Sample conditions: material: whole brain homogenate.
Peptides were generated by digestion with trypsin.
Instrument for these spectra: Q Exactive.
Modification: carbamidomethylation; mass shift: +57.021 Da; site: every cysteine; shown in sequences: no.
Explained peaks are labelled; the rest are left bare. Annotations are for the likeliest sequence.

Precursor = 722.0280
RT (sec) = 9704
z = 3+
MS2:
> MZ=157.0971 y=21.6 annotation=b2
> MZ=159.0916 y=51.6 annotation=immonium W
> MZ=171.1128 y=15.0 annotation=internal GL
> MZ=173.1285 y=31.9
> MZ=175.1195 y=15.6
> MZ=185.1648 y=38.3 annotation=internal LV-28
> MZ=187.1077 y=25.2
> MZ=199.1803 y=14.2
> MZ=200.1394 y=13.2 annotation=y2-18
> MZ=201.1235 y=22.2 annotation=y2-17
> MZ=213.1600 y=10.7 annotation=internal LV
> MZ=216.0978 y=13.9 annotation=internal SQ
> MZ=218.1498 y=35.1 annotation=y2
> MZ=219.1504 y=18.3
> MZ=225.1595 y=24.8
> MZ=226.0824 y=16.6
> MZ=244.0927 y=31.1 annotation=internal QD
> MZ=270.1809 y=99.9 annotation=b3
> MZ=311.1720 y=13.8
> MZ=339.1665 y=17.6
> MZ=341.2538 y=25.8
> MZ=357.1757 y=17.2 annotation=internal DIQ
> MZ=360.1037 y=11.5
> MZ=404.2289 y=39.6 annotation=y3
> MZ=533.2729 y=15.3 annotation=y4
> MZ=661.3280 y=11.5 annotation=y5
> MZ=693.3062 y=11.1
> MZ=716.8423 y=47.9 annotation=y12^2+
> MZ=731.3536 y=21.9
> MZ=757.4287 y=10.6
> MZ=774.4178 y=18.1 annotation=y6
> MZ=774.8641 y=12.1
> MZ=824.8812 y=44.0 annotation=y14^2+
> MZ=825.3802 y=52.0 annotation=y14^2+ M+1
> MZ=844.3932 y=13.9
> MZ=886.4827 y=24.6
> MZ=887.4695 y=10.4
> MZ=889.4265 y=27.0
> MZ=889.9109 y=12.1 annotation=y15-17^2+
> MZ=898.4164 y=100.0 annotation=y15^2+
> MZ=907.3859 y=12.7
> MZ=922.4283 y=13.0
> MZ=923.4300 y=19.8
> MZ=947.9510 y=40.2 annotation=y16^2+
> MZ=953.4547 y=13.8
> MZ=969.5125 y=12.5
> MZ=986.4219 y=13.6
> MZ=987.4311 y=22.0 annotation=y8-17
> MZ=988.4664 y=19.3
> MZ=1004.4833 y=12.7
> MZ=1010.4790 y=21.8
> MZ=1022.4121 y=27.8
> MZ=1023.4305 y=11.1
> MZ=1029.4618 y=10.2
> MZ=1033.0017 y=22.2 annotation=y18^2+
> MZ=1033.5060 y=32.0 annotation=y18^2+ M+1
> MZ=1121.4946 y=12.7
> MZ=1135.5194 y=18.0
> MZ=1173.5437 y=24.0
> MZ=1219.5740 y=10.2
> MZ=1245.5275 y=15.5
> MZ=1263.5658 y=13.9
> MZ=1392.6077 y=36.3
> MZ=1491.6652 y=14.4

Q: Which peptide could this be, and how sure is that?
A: VGLVFTDGRSQDDIQEWAK
Estimated probability: 99%

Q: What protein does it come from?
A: Matrilin-4 isoform X1 (matn4, A0AC58JRA4), residues 819 to 837.

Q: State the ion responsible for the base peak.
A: Peak m/z 898.4164 -> y15^2+: the last 15 residues (FTDGRSQDDIQEWAK), charge 2+.